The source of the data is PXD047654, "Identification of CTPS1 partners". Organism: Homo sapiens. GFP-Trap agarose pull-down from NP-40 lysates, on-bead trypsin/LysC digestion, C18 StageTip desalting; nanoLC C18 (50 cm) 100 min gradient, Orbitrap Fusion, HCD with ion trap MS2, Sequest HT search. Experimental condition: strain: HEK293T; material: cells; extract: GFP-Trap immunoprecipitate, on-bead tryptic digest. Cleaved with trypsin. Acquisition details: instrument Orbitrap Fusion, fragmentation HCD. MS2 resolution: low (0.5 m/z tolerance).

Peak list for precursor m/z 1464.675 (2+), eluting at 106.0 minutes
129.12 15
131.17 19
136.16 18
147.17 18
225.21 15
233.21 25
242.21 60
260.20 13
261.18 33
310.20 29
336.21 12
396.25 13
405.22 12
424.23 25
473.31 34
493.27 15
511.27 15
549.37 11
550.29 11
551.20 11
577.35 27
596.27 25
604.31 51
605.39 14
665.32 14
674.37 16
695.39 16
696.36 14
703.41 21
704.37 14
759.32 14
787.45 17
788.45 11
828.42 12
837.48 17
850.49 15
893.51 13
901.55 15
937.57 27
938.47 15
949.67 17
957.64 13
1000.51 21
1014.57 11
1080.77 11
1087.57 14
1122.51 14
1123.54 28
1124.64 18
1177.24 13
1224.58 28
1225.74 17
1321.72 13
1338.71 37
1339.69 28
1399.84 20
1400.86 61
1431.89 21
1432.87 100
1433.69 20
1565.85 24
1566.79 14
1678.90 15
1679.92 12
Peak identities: 147.17 y1+ +K; 310.20 y2+ +Y; 473.31 y3+ +Y; 604.31 y4+ +M; 703.41 y5+ +V; 850.49 y6+ +F; 937.57 y7+ +S; 1123.54 y9+ +GE; 1224.58 y10+ +T; 1338.71 y11+ +N; 1565.85 y13+ +NL; 1678.90 y14+ +L; 242.21 b2+ +LQ; 405.22 b3+ +Y; 577.35 b5+ +GD; 674.37 b6+ +P; 837.48 b7+ +Y; 1000.51 b8+ +Y; 1087.57 b9+ +S; 129.12 y1-H2O+; 1321.72 y11-NH3+; 225.21 b2-NH3+; 549.37 a5+; 136.16 imm Y; 605.39 y4+ iso1; 938.47 y7+ iso1; 1124.64 y9+ iso1; 1225.74 y10+ iso1; 1339.69 y11+ iso1; 1566.79 y13+ iso1; 1679.92 y14+ iso1
Likeliest peptide: LQYGDPYYSYLNLNTGESFVMYYK - high, 99%
Elemental formula: C138H190N28O41S | Share of listed intensity explained: 51% | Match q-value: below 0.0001 | Protein's organism: Homo sapiens | Observed mass: 2927.335 Da | Order not shown by the fragments: L1-Q2, G4-D5, N12-L13, G16-E17